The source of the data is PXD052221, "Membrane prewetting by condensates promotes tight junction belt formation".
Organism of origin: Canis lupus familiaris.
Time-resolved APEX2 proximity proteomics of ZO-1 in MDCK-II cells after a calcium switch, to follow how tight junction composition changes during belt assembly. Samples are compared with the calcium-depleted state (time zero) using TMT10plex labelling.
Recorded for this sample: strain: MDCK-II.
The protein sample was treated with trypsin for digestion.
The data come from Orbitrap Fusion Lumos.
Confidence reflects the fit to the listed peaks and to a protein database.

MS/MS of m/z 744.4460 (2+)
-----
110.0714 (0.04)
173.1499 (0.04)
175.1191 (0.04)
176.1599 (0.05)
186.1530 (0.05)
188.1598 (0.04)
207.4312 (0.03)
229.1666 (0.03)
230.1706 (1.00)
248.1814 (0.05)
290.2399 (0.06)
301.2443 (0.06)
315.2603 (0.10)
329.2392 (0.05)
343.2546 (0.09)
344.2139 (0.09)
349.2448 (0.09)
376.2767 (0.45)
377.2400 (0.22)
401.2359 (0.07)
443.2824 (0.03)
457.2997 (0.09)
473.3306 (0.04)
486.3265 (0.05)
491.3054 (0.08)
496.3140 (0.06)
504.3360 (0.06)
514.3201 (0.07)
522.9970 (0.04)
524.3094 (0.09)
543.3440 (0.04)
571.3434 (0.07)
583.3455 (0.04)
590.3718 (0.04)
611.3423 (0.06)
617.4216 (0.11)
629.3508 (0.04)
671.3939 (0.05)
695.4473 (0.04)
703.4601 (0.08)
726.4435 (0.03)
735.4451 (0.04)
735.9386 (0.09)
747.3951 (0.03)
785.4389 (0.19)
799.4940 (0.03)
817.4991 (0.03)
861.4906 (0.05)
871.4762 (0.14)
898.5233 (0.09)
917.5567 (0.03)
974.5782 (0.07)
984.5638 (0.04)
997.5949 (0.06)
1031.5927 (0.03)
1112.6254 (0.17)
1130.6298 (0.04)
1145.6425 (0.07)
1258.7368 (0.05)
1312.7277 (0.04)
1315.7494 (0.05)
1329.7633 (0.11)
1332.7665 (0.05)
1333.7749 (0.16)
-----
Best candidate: (+229.16)-INNVDLVDK(+229.16)
Estimated probability: 0.99
PTMs: a TMT 6/10/11-plex tag on the N-terminus and a TMT 6/10/11-plex tag on K9
Elemental formula: C60[13C]8H116N14[15N]2O20
Monoisotopic mass: 1486.8761 Da
Precursor error: +0.9 ppm
Explained intensity: 52%
Peak identities: 230.1706 is tag ion, 376.2767 is y1, 785.4389 is b5, 1112.6254 is b8, 315.2603 is a1, 735.9386 is precursor-NH3(2+), 343.2546 is b1, 898.5233 is b6, 457.2997 is b2, 491.3054 is y2, 703.4601 is y4, 401.2359 is y5-NH3(2+), 571.3434 is b3, 1145.6425 is y8, 997.5949 is b7, 590.3718 is y3, 735.4451 is precursor-H2O(2+), 543.3440 is a3, 1031.5927 is y7, 917.5567 is y6